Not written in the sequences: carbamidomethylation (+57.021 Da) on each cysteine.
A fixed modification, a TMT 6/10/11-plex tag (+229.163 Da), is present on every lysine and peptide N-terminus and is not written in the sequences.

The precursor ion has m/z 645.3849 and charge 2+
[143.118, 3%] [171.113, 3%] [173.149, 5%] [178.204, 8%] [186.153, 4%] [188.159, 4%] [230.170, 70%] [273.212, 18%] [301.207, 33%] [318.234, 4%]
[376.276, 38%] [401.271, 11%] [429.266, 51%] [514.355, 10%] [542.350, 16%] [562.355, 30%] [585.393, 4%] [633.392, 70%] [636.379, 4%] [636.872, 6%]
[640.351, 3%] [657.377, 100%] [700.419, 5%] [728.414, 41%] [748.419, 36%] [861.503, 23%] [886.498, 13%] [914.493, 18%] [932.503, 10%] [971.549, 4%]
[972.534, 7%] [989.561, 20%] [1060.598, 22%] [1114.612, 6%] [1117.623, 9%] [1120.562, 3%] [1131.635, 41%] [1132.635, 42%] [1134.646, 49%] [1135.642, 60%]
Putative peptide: AQIDAWK
How sure: high, 99%
PTMs: only the fixed ones
Molecular formula: C54[13C]8H98N12[15N]2O15
Precursor mass error: +0.6 ppm
Matched intensity: 69%
Cleavages seen: 6 of 6
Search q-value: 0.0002
Ions assigned: 230.170 (whole tag), 273.212 (a1), 301.207 (b1), 376.276 (y1), 401.271 (a2), 429.266 (b2), 514.355 (a3), 542.350 (b3), 562.355 (y2), 633.392 (y3), 636.379 (prec-H2O++), 636.872 (prec-NH3++), 640.351 (b4-NH3), 657.377 (b4), 700.419 (a5), 728.414 (b5), 748.419 (y4), 861.503 (y5), 886.498 (a6), 914.493 (b6), 971.549 (y6-H2O), 972.534 (y6-NH3), 989.561 (y6)

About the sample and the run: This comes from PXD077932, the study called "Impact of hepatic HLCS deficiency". Sample organism: Mus musculus. The sample: run type: fraction series; material: liver; genotype: Hlcs floxed; time: 24 h fasted; tmt mix: eGFP-injected control and iCre-injected Hlcs liver knockout; fraction: 7. Digested with trypsin. Instrument: Orbitrap Fusion Lumos, HCD.